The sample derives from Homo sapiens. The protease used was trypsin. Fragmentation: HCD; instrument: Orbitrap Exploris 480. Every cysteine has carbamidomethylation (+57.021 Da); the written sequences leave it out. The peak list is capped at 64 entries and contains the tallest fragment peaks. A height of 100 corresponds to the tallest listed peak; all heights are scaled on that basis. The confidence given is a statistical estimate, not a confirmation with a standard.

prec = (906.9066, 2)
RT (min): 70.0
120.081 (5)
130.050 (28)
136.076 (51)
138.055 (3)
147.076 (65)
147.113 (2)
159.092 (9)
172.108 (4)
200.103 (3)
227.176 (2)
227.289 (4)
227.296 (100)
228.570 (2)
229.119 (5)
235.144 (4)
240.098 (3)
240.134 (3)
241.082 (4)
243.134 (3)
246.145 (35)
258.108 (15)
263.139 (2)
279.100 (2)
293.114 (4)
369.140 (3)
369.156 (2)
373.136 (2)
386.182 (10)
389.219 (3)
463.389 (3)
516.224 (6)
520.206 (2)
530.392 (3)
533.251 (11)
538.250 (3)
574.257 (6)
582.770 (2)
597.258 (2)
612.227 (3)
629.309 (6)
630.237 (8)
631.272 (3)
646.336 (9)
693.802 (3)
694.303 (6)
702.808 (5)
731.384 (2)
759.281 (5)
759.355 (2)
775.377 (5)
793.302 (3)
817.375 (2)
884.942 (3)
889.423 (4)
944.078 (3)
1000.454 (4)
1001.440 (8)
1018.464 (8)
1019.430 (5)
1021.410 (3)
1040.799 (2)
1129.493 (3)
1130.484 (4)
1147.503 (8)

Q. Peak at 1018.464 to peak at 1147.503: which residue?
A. The spacing of 129.039 matches glutamate (E), whose residue mass is 129.043.

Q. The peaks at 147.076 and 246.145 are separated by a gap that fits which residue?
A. The gap equals 99.069 and corresponds to valine (V), which has a residue mass of 99.068.

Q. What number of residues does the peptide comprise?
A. It has 14 residues.

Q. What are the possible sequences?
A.
  QAWFIENEEQEYVQ: 99%

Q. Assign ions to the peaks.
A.
- F immonium, 120.081
- y1-NH3+, 130.050
- Y immonium, 136.076
- y1+, 147.076
- W immonium, 159.092
- a2+, 172.108
- b2+, 200.103
- y2-NH3+, 229.119
- internal YV-CO, 235.144
- internal EQ-H2O, 240.098
- internal IE, 243.134
- y2+, 246.145
- internal EQ, 258.108
- internal YV, 263.139
- internal EY, 293.114
- b3-NH3+, 369.156
- internal ENE, 373.136
- b3+, 386.182
- b4-NH3+, 516.224
- b4+, 533.251
- y4+, 538.250
- b5-NH3+, 629.309
- b5+, 646.336
- b6+, 775.377
- b7+, 889.423
- b8-H2O+, 1000.454
- b8-NH3+, 1001.440
- b8+, 1018.464
- y8-NH3+, 1021.410
- b9-H2O+, 1129.493
- b9-NH3+, 1130.484
- b9+, 1147.503

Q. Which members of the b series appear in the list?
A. b2, b3, b4, b5, b6, b7, b8 and b9.

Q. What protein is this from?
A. Annexin A1 (ANXA1, P04083), residues 10 to 23.

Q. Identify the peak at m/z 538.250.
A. The peak at m/z 538.250 is y4+: the last 4 residues (EYVQ), charge 1+.

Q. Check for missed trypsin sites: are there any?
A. No site was missed.